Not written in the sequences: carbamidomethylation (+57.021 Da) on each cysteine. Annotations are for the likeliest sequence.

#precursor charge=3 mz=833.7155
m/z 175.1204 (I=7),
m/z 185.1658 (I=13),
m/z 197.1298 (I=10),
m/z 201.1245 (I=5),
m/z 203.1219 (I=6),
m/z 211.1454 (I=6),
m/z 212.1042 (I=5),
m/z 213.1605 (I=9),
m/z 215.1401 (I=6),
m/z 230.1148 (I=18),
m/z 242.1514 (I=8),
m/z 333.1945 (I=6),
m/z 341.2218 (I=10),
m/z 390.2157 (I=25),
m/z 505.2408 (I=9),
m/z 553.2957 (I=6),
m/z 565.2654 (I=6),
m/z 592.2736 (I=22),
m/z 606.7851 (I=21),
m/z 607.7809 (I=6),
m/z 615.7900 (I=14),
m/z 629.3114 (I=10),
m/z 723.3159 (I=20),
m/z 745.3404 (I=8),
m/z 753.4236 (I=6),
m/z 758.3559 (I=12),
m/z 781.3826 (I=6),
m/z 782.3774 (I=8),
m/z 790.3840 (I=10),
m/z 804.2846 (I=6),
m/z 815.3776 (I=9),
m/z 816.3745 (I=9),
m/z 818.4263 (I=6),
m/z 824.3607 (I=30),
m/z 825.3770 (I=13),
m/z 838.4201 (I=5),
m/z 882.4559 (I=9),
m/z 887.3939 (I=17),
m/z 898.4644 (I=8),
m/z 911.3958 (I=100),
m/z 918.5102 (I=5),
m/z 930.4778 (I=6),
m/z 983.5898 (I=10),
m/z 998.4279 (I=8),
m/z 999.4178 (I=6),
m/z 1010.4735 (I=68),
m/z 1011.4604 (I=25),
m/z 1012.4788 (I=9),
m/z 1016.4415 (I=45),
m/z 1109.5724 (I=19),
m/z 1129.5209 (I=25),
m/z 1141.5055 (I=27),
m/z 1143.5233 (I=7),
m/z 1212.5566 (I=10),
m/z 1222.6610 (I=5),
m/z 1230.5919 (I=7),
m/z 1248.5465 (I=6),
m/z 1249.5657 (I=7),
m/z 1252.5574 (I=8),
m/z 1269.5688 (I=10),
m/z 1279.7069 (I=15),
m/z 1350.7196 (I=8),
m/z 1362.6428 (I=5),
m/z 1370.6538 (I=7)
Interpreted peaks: 333.19 [y2 +WK], 390.22 [y3 +G], 505.24 [y4 +D], 592.27 [y5 +S], 723.32 [y6 +M], 824.36 [y7 +T], 911.40 [y8 +S], 1010.47 [y9 +V], 1141.51 [y10 +M], 1269.57 [y11 +Q], 213.16 [b2 +VL], 341.22 [b3 +Q], 629.31 [b5 +CQ], 758.36 [b6 +E], 887.39 [b7 +E], 1016.44 [b8 +E], 1129.52 [b9 +L], 1252.56 [y11-NH3], 998.43 [b8-H2O], 999.42 [b8-NH3], 1212.56 [b10-H2O], 185.17 [a2], 197.13 [internal-LT-H2O], 212.10 [internal-TQ-H2O], 215.14 [internal-LT], 230.11 [internal-TQ], 242.15 [internal-LQ]
Rank 1: VLQCQEEELTQMVSTMSDGWK, 0.99
Share of listed intensity explained: 62%; Bonds covered: 17 of 20; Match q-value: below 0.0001; Neutral mass: 2498.125 Da

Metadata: The material is from Homo sapiens. The study asks how tyrosine phosphorylation of RIPK1 regulates TNF-induced cell death and inflammation. For the proteomics part, Flag-tagged human RIPK1 was overexpressed in HEK293T cells and immunoprecipitated to identify associated proteins, including candidate kinases, by LC-MS/MS of excised gel bands. Sample details: strain: HEK293T; material: cells; genotype: overexpression of Flag-tagged human RIPK1; treatment: anti-Flag pull-down of Flag-RIPK1; extract: anti-Flag immunoprecipitate, in-gel tryptic digest. The sample was digested using trypsin. Fragmentation: HCD; instrument: Orbitrap Fusion.